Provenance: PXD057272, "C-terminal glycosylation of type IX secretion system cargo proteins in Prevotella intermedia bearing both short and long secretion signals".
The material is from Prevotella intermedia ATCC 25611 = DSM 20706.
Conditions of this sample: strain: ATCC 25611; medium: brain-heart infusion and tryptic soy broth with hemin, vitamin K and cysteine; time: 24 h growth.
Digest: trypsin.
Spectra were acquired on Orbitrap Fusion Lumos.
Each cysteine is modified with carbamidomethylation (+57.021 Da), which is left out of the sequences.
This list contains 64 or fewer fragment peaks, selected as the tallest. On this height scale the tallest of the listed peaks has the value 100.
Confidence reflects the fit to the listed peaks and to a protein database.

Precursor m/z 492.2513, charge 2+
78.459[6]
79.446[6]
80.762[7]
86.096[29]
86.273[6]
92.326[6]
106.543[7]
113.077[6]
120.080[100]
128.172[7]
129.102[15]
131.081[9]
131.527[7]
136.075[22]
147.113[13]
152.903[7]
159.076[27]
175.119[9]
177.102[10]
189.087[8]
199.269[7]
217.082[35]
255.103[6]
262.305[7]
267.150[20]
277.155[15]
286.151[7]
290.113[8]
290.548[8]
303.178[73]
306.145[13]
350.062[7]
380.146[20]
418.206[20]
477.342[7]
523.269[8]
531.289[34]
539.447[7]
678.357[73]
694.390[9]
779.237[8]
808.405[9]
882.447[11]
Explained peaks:
86.096  L/I immonium
120.080  F immonium
131.081  a2
159.076  b2
175.119  y1
286.151  y2-NH3
303.178  y2
306.145  b3
418.206  y3
531.289  y4
678.357  y5
808.405  y6-NH3
882.447  y7
Peptide: TGFFIDQR
Assignment confidence: 0.99
Calculated mass: 982.4872 Da
Bonds covered: 7 of 7
Neutral mass: 982.488 Da
Order not shown by the fragments: none